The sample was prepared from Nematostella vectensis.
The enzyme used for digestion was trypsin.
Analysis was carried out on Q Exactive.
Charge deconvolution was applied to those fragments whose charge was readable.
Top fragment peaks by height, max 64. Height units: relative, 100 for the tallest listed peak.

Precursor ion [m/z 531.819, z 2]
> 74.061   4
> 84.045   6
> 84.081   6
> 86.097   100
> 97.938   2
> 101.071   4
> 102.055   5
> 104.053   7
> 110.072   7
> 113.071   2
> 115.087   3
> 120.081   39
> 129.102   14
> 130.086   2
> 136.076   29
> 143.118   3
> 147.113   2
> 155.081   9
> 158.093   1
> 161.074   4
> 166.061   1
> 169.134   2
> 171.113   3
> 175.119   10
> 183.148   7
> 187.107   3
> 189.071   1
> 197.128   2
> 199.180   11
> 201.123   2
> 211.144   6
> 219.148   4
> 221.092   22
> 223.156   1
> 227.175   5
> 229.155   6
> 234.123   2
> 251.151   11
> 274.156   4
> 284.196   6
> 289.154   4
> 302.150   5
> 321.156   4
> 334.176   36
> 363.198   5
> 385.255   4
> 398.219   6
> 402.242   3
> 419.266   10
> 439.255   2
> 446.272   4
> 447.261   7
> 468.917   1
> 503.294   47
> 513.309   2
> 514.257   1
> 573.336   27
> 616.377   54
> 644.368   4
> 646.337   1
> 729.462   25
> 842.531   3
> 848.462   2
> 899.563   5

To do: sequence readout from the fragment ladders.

The precursor at m/z 531.819 with charge 2+ has a neutral mass of 1061.623 Da.

We read the y series from the C-terminus, starting from water plus a proton (19.018):
y1 175.119: +156.101 = R
y? 446.272: +271.153 = a gap that this step does not resolve
y? 503.294: +57.022 = G
y? 616.377: +113.083 = L/I
y? 729.462: +113.085 = L/I
y? 899.563: +170.101 = a gap that could be A + V, or G + L/I
Beyond the last y ion, up to the whole peptide (MH+): 163.07 = Y

b ions read from the N-terminal end; the starting point is a proton (1.007):
b2 221.092: +220.085 = a gap that could be G + Y
b3 334.176: +113.084 = L/I
b4 447.261: +113.085 = L/I

b 221.092 plus y 899.563 differs from the neutral mass plus two protons by 57.02 = G

The steps fix YGLLLG(271.153 Da)R, where a mass stands for residues that they leave open. Any L could be I.

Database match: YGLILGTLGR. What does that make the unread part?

271.153 Da is TLG, whose residues add up to 271.153.
The whole peptide comes to 1061.623 Da, against 1061.623 measured.

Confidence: 0.99
Matched peaks:
* 86.097 = immonium L/I
* 616.377 = y6
* 503.294 = y5
* 334.176 = b3
* 136.076 = immonium Y
* 729.462 = y7
* 221.092 = b2
* 199.180 = int LI-CO
* 175.119 = y1
* 419.266 = a4
* 447.261 = b4
* 284.196 = int GLI
* 899.563 = y9
* 227.175 = int LI
* 74.061 = immonium T
* 446.272 = y4
* 143.118 = int GL-CO
* 171.113 = int GL
* 158.093 = y1-NH3